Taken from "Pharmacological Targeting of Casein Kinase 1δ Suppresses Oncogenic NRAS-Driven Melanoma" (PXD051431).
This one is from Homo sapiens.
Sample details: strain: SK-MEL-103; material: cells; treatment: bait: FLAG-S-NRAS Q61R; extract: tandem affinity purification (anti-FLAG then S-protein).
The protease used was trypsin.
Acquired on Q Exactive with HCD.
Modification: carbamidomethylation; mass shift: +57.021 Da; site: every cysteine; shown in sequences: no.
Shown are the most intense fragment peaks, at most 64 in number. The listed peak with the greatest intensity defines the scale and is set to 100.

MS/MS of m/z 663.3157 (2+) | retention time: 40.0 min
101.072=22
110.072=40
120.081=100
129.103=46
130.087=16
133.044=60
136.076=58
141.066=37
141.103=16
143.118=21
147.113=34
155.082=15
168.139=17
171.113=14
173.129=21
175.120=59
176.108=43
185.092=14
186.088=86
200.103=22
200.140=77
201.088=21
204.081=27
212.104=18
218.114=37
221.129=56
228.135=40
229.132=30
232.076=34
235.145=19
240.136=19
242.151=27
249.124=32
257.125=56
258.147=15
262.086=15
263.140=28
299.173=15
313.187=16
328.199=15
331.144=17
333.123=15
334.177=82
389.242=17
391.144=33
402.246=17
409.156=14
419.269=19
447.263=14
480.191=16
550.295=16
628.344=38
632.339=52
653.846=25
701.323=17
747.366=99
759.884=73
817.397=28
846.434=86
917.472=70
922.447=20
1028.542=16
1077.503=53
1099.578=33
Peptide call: FTCAVDTENIR
Estimated confidence: 99%
Other contenders: none found
Modifications: only the fixed ones | Calculated monoisotopic mass: 1324.6082 Da | Precursor mass error: +6.6 ppm | Bonds covered: 7 of 10 | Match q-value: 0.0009 | Observed mass: 1324.617 Da | Peptide ends: one end was not made by the enzyme | Order not fixed by the main ion series: F1-T2, T7-E8, N9-I10
Peak assignments: y1 = 175.120, y3 = 402.246, y5 = 632.339, y6 = 747.366, y7 = 846.434, y8 = 917.472, y9 = 1077.503, b2 = 249.124, b3 = 409.156, b4 = 480.191, b3-H2O = 391.144, a2 = 221.129, internal CAV = 331.144, internal TCA = 333.123, imm(F) = 120.081, imm(C(cam)) = 133.044